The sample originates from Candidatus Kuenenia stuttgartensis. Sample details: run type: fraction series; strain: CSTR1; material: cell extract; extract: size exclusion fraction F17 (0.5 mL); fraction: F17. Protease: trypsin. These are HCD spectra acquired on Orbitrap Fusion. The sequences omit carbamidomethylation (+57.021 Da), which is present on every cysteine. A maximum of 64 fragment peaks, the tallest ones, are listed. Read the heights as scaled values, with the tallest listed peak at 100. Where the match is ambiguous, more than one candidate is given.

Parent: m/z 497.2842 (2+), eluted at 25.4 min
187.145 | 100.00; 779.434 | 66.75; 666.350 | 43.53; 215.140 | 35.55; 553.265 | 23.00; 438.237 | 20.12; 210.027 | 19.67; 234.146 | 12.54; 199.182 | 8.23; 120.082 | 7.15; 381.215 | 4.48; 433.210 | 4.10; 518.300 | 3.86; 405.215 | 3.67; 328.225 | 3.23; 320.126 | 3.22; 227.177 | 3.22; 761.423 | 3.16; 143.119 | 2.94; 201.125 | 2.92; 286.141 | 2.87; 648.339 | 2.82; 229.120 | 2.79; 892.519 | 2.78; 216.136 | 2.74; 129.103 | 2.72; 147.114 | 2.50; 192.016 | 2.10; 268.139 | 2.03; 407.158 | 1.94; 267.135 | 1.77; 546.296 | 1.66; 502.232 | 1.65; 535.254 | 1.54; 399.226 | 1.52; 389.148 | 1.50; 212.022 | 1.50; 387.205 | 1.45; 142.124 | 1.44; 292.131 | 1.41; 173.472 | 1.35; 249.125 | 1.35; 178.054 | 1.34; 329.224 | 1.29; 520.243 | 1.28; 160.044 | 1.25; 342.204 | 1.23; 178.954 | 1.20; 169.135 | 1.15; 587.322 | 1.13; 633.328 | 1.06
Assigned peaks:
ion	m/z
y1 +K	147.114
y2 +S	234.146
y3 +F	381.215
y4 +G	438.237
y5 +D	553.265
y6 +L	666.350
y7 +I	779.434
y8 +L	892.519
b2 +TL	215.140
b3 +I	328.225
y1-18	129.103
y2-18	216.136
y5-18	535.254
y6-18	648.339
y7-18	761.423
a2	187.145
LI-28 internal	199.182
LD-28 internal	201.125
LI internal	227.177
LD internal	229.120
LDG internal	286.141
GFS internal	292.131
DGF internal	320.126
ILD internal	342.204
ILDG internal	399.226
DGFS internal	407.158
LDGF internal	433.210
imm F	120.082
Putative peptide: TLILDGFSK (99%)
Modifications: none
Elemental formula: C46H76N10O14
Matched intensity: 86%
Bond coverage: 8 of 8
Order taken from the database: none